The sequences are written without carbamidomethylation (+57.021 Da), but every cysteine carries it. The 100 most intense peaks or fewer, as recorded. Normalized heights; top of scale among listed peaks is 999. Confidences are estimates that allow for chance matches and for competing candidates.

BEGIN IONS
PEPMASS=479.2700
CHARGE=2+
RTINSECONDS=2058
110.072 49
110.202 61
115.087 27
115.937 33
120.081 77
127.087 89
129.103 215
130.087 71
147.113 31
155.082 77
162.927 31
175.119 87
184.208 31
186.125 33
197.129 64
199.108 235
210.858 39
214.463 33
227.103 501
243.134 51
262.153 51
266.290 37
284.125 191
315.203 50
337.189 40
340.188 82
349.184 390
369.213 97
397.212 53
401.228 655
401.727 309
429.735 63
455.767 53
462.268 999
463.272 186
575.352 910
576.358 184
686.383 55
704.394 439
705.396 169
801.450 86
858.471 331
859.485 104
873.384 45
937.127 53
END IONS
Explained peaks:
y1	175.119
y2	262.153
y3	349.184
y4	462.268
y5	575.352
y6	704.394
y7	801.450
y7^2+	401.228
y8	858.471
y8^2+	429.735
y6-18	686.383
a2	129.103
int GP-28	127.087
int GP	155.082
int PE-28	199.108
int PE	227.103
int EI	243.134
int GPE	284.125
int PEI	340.188
int GPEI	397.212
y7^2+ isotope	401.727
y4 isotope	463.272
y5 isotope	576.358
y6 isotope	705.396
Peptide matches:
- VGPEILSSR, 90%
Elemental formula: C41H72N12O14; Monoisotopic mass: 956.5291 Da; Precursor error: -3.8 ppm; Taxon: Homo sapiens; Neutral mass: 956.525 Da; Residues the ladder does not order: none

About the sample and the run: Sample from Homo sapiens. Acquired with HCD fragmentation.